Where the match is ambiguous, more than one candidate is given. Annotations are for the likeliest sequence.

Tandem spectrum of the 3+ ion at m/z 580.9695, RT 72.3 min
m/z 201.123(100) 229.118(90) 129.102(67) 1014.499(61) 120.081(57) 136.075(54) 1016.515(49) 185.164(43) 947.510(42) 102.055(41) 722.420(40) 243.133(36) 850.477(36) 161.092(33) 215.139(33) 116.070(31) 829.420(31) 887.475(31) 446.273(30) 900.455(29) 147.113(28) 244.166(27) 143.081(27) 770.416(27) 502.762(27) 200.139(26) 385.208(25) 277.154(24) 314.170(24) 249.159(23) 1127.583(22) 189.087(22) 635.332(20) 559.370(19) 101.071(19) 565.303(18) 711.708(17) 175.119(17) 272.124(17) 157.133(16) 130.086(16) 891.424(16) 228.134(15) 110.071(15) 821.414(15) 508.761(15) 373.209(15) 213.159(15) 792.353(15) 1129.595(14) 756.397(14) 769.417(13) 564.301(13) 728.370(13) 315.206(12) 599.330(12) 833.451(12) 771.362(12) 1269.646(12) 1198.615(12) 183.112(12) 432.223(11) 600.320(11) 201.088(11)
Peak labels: 175.119: y1; 446.273: y4; 722.420: y6; 850.477: y7; 200.139: b2; 792.353: b7; 891.424: b8; 833.451: y7-17; 183.112: b2-17; 101.071: Q immonium; 102.055: E immonium; 120.081: F immonium; 136.075: Y immonium
Rank 1: AKDFENSVQYLSALR 0.90
Modifications: none; Chemical formula: C77H121N21O25; Calculated mass: 1739.8842 Da; Share of listed intensity explained: 22%; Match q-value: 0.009
Apparently also in the isolation window: VELEAAINATEFHAPK [z=3] - 147.113: y1; 229.118: b2; 244.166: y2; 599.330: y5; 728.370: y6; 829.420: y7; 900.455: y8; 1014.499: y9; 1127.583: y10; 1198.615: y11

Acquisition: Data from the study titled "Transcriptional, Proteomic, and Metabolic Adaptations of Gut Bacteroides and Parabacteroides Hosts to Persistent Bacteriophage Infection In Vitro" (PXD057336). Protease: trypsin. Recorded with HCD fragmentation (instrument: Orbitrap Exploris 480).